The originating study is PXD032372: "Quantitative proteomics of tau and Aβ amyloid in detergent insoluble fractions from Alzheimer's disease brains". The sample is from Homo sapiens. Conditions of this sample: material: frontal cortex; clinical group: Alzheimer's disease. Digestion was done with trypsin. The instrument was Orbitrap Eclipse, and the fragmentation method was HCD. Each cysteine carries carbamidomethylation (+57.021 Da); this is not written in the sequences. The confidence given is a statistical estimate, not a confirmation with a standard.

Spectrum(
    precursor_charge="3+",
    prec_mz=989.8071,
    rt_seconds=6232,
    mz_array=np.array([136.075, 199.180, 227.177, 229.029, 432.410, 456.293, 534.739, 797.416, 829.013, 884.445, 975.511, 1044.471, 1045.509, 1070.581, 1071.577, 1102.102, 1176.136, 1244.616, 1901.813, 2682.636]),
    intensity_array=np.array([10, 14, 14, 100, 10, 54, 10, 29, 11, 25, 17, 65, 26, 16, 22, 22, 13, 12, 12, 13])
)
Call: ILYLEDLDLSSSESGTTVCSPEDPALR
P(correct): 90%
PTMs: only the fixed ones; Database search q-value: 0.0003; Species: Homo sapiens; Precursor neutral mass: 2966.399 Da
Interpreted peaks:
y9: 1044.47
y4: 456.29
y7: 797.42
y8: 884.45
b8: 975.51
b9-H2O: 1070.58
a2: 199.18
b2: 227.18
y11: 1244.62
immonium Y: 136.08